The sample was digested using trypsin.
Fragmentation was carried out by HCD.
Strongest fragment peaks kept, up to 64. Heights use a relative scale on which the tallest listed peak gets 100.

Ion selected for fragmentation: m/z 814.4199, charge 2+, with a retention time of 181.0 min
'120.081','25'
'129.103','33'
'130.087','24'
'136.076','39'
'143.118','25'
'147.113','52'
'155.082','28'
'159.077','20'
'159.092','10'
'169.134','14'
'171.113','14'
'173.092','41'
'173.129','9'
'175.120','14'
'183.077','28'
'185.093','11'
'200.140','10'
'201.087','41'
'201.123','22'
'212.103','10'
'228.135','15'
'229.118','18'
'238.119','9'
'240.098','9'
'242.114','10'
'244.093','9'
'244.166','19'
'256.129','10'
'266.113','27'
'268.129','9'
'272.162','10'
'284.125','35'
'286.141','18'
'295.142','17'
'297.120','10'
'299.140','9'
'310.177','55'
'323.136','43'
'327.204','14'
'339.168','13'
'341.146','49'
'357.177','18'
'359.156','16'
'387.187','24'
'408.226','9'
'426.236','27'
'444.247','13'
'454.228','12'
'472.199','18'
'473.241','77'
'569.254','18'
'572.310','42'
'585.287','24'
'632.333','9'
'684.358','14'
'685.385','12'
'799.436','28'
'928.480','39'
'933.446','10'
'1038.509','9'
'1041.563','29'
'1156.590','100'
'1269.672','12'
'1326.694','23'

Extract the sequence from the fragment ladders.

Precursor at m/z 814.4199 and 2+, hence neutral mass 1626.825 Da.

y ladder, read from the C-terminal end, beginning with water plus a proton (19.018):
y1 147.113: +128.095 = K
y2 310.177: +163.064 = Y
y3 473.241: +163.064 = Y
y4 572.310: +99.069 = V
y6 799.436: +227.126 = maybe A + R, or L/I + N, or Q + V; order not shown
y7 928.480: +129.044 = E
y8 1041.563: +113.083 = L/I
y9 1156.590: +115.027 = D
y10 1269.672: +113.082 = L/I
y11 1326.694: +57.022 = G
Subtract the last y ion from the whole peptide (MH+): 301.14 = a gap of unknown composition

b series, reading in from the N-terminus, initial value a proton (1.007):
b2 201.087: +200.080 = maybe A + E; order not shown
b4 359.156: +158.069 = maybe A + S, or G + T; order not shown

From b 201.087, y 1326.694 and the neutral mass: 101.06 = T

Partial sequence: [200.080 Da]TGLDLE[227.126 Da]VYYK. I and L are not distinguished.

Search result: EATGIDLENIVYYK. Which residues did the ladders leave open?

200.080 Da is EA, whose residues add up to 200.080.
227.126 Da is NI, whose residues add up to 227.127.
Its calculated mass is 1626.814 Da, and the precursor gives 1626.825.

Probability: 0.99
Peak labels:
147.11	y1
310.18	y2
473.24	y3
572.31	y4
799.44	y6
928.48	y7
1041.56	y8
1156.59	y9
1269.67	y10
1326.69	y11
201.09	b2
359.16	b4
129.10	y1-H2O
130.09	y1-NH3
183.08	b2-H2O
284.13	b3-H2O
341.15	b4-H2O
454.23	b5-H2O
569.25	b6-H2O
1038.51	b10-H2O
173.09	a2
143.12	internal-GI-CO
159.08	internal-TG
171.11	internal-GI
200.14	internal-NI-CO
201.12	internal-ID-CO
228.14	internal-NI
229.12	internal-ID
244.09	internal-EN
272.16	internal-TGI
286.14	internal-GID
327.20	internal-NIV
339.17	internal-LEN-H2O
357.18	internal-LEN
387.19	internal-TGID
136.08	Y immonium